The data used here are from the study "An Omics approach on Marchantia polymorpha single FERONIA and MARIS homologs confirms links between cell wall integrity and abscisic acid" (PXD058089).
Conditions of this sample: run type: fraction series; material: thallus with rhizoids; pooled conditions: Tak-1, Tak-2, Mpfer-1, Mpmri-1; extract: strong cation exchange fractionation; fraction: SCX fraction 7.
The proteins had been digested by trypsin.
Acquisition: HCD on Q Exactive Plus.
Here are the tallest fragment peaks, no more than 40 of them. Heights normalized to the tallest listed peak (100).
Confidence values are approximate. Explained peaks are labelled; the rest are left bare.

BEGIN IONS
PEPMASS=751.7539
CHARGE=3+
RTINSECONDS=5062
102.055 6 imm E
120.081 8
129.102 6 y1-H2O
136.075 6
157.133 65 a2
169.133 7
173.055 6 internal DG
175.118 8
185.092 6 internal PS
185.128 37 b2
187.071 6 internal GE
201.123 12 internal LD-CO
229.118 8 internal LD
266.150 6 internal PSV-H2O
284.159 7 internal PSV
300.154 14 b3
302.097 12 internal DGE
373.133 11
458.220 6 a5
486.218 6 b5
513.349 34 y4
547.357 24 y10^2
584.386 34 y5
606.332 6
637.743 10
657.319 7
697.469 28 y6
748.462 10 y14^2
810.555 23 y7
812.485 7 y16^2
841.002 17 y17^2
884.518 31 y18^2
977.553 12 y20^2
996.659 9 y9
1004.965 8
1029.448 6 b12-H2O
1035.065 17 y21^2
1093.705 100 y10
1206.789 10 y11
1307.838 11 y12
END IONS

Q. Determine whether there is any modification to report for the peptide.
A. The answer is no.

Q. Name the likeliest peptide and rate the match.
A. ALDGESGGASTTLPSVLLAPIRK, probability 0.99

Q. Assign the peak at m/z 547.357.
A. m/z 547.357 is identified as y10^2, representing the last 10 residues (PSVLLAPIRK), charge 2+.